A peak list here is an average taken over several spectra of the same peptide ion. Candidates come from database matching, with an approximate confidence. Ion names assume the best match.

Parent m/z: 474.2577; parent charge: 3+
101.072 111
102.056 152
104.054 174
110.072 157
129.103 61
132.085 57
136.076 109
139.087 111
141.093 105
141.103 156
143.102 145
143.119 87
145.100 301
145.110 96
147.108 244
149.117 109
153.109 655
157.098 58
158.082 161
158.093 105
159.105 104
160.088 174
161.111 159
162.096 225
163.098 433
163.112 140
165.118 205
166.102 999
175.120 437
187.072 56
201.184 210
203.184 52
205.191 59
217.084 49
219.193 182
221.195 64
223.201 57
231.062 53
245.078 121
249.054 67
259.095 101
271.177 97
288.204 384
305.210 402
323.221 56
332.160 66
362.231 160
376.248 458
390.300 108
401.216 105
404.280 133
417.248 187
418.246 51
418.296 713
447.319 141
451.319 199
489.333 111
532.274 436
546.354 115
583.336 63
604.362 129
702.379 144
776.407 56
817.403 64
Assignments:
102.06 → immonium E
158.09 → y1-NH3
175.12 → y1
271.18 → y2-NH3
288.20 → y2
305.21 → cleaved tag
390.30 → a1
417.25 → y3
418.25 → y3 M+1
418.30 → b1
489.33 → b2
532.27 → y4
604.36 → b3
702.38 → y6
776.41 → b5
817.40 → y7
Best candidate: [iTRAQ8plex]-LADDGLDELR
Match confidence: firm
Other possibilities: none close

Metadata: This sample is of Escherichia coli origin. Note that fragmentation was by HCD.